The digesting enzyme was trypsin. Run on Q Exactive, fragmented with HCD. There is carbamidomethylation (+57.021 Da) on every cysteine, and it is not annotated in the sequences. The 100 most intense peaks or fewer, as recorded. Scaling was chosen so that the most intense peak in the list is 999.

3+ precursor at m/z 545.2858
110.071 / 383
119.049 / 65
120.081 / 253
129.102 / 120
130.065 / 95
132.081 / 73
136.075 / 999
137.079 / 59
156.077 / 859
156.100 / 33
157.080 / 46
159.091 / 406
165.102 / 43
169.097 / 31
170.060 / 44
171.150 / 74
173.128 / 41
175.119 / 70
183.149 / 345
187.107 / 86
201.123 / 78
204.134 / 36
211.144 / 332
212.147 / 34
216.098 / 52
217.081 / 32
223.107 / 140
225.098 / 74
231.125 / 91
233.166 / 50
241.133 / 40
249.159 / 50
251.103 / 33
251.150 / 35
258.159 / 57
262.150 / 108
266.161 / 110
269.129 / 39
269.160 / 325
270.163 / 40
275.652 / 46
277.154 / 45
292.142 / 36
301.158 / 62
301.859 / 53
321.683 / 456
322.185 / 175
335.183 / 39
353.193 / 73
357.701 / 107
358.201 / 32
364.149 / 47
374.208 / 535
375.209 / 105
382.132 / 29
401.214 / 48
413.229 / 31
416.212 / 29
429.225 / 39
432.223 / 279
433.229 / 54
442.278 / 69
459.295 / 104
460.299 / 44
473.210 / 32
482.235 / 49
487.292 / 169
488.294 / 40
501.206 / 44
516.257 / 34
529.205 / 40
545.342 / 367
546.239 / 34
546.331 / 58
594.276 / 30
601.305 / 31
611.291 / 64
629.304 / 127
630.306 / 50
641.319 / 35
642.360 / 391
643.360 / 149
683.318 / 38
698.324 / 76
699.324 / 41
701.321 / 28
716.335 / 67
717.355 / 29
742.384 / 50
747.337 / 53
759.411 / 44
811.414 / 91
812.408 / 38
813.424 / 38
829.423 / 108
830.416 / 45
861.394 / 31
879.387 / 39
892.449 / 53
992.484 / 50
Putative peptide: KHSEFISYPIYLH
How sure: 0.99
Elemental formula: C79H112N18O20; Calculated monoisotopic mass: 1632.8300 Da; Precursor mass error: +3.4 ppm; Explained intensity: 68%; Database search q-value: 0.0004
Ions assigned: 110.071: immonium H, 120.081: immonium F, 136.075: immonium Y, 137.079: immonium Y M+1, 156.077: y1, 157.080: y1 M+1, 173.128: internal IS-28, 183.149: internal PI-28, 201.123: internal IS, 211.144: internal PI, 212.147: internal PI M+1, 217.081: internal SE, 223.107: internal SY-28, 225.098: internal HS, 249.159: internal IY-28, 251.103: internal SY, 251.150: y2-18, 266.161: b2, 269.160: y2, 270.163: y2 M+1, 277.154: internal IY, 321.683: y5(2+), 322.185: y5(2+) M+1, 335.183: b3-18, 353.193: b3, 364.149: internal SEF, 374.208: internal YPI, 375.209: internal YPI M+1, 432.223: y3, 433.229: y3 M+1, 482.235: b4, 487.292: internal PIYL, 488.294: internal PIYL M+1, 501.206: internal HSEF, 601.305: a5, 611.291: b5-18, 629.304: b5, 630.306: b5 M+1, 642.360: y5, 643.360: y5 M+1, 742.384: b6, 811.414: b7-18, 829.423: b7, 892.449: y7, 992.484: b8